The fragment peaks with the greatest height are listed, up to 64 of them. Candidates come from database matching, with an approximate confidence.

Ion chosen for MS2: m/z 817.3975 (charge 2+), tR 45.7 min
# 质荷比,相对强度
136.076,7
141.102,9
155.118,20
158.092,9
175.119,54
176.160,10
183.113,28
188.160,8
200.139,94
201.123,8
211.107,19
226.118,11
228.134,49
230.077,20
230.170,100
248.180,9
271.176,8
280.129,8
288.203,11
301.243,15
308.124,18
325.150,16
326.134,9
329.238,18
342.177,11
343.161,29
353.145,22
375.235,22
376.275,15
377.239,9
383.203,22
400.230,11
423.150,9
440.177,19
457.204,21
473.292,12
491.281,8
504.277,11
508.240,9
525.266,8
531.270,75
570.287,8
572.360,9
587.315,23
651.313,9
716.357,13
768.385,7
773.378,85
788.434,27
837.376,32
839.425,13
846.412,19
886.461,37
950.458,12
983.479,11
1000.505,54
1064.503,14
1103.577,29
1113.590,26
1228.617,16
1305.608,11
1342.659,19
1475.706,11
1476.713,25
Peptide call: NLNDLNLGEM[+15.9949]ESLR
How sure: 0.99
Alternatives: none close
Mods: oxidation on M10
Precursor mass error: +1.7 ppm
Intensity explained: 53%
Bonds covered: 11 of 13
Precursor neutral mass: 1632.780 Da
Fragment annotation: y1-NH3 (158.09), y1 (175.12), a2 (200.14), b2-NH3 (211.11), b2 (228.13), y2-NH3 (271.18), y2 (288.20), b3-NH3 (325.15), b3 (342.18), int LND (343.16), y3 (375.24), b4-NH3 (440.18), b4 (457.20), y4 (504.28), b5 (570.29), y5-CH4SO (587.32), y5 (651.31), y6-CH4SO (716.36), y7-CH4SO (773.38), y7 (837.38), y8-CH4SO (886.46), y8 (950.46), b9 (983.48), y9-CH4SO (1000.51), y9 (1064.50), y10-CH4SO (1113.59), y11-CH4SO (1228.62), y12-CH4SO (1342.66)

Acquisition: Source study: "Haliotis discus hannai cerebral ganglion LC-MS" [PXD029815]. The sample was taken from Haliotis discus hannai. Conditions of this sample: run type: fraction series; material: cerebral ganglion; time of day: 00:00 (group D) and 12:00 (group L) mixed in TMT set. The digest was prepared with trypsin. Data were collected with HCD fragmentation on LTQ FT.